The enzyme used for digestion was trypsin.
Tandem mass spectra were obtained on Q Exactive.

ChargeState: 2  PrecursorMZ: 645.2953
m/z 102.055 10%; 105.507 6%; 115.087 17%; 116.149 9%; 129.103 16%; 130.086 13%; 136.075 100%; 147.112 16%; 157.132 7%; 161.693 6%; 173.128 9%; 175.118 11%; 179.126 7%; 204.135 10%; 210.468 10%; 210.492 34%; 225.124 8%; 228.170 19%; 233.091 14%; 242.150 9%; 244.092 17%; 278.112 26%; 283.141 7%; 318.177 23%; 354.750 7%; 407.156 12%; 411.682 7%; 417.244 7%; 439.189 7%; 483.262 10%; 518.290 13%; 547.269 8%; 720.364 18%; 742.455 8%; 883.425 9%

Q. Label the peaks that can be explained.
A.
- y1 +K, 147.112
- y2 +G, 204.135
- y3 +N, 318.177
- y5 +SI, 518.290
- y7 +MA, 720.364
- y8 +Y, 883.425
- b2 +YN, 278.112
- b3 +E, 407.156
- y1-18, 129.103
- y1-17, 130.086
- int. NE, 244.092
- imm E, 102.055
- imm Y, 136.075

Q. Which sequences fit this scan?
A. YNEYMASINGK 99%

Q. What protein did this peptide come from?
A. Protein YwqH (ywqH, P96720), residues 85 to 95.

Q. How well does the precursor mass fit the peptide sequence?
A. Calculated m/z: 645.2952; error: +0.2 ppm.

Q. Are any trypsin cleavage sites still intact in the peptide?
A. None present.